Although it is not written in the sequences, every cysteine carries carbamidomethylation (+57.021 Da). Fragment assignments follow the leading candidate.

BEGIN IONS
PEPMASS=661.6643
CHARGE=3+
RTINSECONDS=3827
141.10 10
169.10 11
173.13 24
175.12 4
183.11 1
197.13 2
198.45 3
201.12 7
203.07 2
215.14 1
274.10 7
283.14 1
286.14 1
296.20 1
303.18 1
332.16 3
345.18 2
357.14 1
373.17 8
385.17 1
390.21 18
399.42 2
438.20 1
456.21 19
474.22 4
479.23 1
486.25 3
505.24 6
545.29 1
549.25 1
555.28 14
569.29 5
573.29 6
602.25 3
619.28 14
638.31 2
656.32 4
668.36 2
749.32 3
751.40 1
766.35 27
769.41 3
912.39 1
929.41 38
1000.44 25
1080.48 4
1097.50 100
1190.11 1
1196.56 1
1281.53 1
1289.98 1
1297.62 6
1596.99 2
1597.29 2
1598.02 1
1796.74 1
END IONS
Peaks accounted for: 175.12 = y1; 303.18 = y2; 390.21 = y3; 505.24 = y4; 619.28 = y5; 766.35 = y6; 929.41 = y7; 1000.44 = y8; 1097.50 = y9; 549.25 = y9(2+); 1196.56 = y10; 1297.62 = y11; 201.12 = b2; 474.22 = b5; 573.29 = b6; 602.25 = y5-NH3; 749.32 = y6-NH3; 912.39 = y7-NH3; 1080.48 = y9-NH3; 183.11 = b2-H2O; 385.17 = b4-H2O; 456.21 = b5-H2O; 555.28 = b6-H2O; 668.36 = b7-H2O; 769.41 = b8-H2O; 173.13 = a2; 545.29 = a6; 141.10 = internal PA-CO; 169.10 = internal PA; 197.13 = internal VP; 203.07 = internal SD; 215.14 = internal IT; 274.10 = internal SDA; 286.14 = internal DAV; 332.16 = internal PAY; 373.17 = internal VSDA; 479.23 = internal PAYF
Suggested sequence: TVSDAVITVPAYFNDSQR
Estimated confidence: firm
Mods: none
Error: -1.7 ppm
Matched intensity: 91%
Bonds covered: 14 of 17
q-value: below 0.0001
Neutral mass: 1981.971 Da
Stretches of unproven order: T1-V2, S3-A5

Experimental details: Biological source: Schistosoma mansoni. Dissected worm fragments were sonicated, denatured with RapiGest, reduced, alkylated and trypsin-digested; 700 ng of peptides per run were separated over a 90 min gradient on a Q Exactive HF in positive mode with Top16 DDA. Digestion of the proteins employed trypsin. The instrument was Q Exactive HF.